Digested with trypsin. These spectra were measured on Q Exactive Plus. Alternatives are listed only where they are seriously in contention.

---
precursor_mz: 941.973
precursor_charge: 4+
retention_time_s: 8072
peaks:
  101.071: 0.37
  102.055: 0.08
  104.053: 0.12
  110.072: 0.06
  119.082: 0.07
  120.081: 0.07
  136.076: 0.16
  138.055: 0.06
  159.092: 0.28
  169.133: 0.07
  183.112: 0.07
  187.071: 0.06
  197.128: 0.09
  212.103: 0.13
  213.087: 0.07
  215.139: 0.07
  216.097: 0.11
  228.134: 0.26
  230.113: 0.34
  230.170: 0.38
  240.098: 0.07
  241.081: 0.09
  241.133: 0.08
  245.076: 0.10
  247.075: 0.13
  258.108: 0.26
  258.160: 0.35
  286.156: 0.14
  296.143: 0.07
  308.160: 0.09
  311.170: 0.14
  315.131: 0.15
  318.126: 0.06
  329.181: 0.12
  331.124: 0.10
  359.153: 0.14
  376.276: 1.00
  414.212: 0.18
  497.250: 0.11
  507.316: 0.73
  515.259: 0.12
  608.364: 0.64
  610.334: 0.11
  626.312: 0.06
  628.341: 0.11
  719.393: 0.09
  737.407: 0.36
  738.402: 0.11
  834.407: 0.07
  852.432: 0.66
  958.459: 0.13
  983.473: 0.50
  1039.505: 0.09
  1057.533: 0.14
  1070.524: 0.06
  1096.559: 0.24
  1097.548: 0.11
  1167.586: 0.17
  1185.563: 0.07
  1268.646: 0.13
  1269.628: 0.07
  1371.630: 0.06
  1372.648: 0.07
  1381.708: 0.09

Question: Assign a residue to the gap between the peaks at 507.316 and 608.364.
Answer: Measured gap 101.048 versus residue mass 101.048: a match to threonine (T).

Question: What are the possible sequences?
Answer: WVQTLSDQVQEGVLNTQVTQELTALMDETMK(+229.16) - strong

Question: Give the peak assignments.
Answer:
376.276	y1
507.316	y2
852.432	y5
608.364	y3
983.473	y6
230.170	intact tag
101.071	imm(Q)
737.407	y4
258.160	a2
230.113	internal-QT
159.092	imm(W)
258.108	internal-QE
228.134	internal-VQ
1096.559	y7
414.212	b3
1167.586	y8
315.131	internal-QEG
311.170	internal-VQT-18
359.153	internal-TQE
1057.533	b9
286.156	b2
212.103	internal-QT-18
1268.646	y9
958.459	b8
247.075	internal-MD
515.259	b4
104.053	imm(M)
329.181	internal-VQT
497.250	b4-18
610.334	b5-18
216.097	internal-NT
628.341	b5
245.076	internal-DE
331.124	internal-SDQ
719.393	y4-18
1381.708	y10
197.128	internal-TL-18
1039.505	b9-18
102.055	imm(E)
215.139	internal-TL
834.407	y5-18
240.098	internal-QE-18
187.071	internal-EG
1371.630	b12
626.312	y9-17^2

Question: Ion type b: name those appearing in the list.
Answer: b2, b3, b4, b5, b8, b9 and b12.

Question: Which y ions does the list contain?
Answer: y1, y2, y3, y4, y5, y6, y7, y8, y9 and y10.